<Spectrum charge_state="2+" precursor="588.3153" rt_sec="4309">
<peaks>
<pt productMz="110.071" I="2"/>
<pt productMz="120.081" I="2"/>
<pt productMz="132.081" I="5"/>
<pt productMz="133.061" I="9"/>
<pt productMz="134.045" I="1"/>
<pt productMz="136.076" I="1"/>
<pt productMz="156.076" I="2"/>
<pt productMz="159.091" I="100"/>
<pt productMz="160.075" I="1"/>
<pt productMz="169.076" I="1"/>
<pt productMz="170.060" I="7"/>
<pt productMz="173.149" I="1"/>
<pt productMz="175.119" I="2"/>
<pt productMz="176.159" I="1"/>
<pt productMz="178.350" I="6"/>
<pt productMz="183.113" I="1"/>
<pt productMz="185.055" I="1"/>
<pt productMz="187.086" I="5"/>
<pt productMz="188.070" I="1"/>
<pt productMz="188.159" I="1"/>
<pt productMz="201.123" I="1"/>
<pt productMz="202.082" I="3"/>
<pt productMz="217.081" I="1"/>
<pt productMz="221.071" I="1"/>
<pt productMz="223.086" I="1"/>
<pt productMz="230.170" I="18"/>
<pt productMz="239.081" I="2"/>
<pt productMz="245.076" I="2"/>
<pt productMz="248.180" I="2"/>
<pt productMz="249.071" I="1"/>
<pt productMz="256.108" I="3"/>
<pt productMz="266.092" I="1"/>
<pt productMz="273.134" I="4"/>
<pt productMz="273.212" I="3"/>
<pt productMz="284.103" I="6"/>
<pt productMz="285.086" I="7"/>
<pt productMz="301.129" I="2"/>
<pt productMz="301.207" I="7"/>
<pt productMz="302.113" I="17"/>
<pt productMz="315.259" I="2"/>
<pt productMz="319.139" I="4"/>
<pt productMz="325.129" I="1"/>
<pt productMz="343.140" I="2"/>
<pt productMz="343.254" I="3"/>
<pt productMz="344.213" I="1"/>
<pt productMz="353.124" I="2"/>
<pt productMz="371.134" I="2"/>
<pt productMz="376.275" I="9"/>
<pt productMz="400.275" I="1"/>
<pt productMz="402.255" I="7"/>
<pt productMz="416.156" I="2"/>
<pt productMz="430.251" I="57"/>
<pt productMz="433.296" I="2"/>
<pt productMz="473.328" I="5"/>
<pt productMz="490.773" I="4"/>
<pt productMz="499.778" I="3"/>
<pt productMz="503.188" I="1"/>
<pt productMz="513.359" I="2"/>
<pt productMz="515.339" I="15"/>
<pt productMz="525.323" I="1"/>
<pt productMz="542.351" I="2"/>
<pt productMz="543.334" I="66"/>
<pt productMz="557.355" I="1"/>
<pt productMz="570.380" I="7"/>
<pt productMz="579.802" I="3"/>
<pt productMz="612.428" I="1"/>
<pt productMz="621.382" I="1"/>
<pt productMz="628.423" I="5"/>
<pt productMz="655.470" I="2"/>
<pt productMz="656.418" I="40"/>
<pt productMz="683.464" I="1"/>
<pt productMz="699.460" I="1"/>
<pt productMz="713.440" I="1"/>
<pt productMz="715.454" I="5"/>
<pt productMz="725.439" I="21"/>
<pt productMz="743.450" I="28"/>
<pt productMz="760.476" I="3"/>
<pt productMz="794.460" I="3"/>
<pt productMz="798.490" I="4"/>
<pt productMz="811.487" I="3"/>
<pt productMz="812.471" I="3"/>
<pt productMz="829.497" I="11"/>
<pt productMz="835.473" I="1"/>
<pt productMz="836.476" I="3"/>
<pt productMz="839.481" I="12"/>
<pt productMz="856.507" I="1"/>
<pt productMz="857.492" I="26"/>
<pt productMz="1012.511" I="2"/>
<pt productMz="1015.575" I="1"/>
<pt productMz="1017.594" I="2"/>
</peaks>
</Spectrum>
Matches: {"[TMT6plex]-AEILSNWN": "99%"}
Share of listed intensity explained: 75%; From protein: Reticulocalbin-3 (Rcn3, Q8BH97); Position in protein: 300-307
Peaks accounted for:
133.061 → y1 +N
319.139 → y2 +W
301.207 → b1 +[TMT6plex]-A
430.251 → b2 +E
543.334 → b3 +I
656.418 → b4 +L
743.450 → b5 +S
857.492 → b6 +N
301.129 → y2-H2O
302.113 → y2-NH3
416.156 → y3-NH3
503.188 → y4-NH3
525.323 → b3-H2O
725.439 → b5-H2O
839.481 → b6-H2O
273.212 → a1
402.255 → a2
515.339 → a3
628.423 → a4
715.454 → a5
829.497 → a6
579.802 → precursor-NH3++
183.113 → int LS-H2O
201.123 → int LS
202.082 → int SN
159.091 → W immonium
230.170 → tag ion

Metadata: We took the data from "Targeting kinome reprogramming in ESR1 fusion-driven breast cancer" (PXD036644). Species in the dataset: Homo sapiens and Mus musculus. Sample conditions: material: patient-derived xenograft tumor; clinical group: ER-positive breast cancer; fraction: 05. Peptides were generated by digestion with trypsin. Instrument: LTQ Orbitrap, HCD.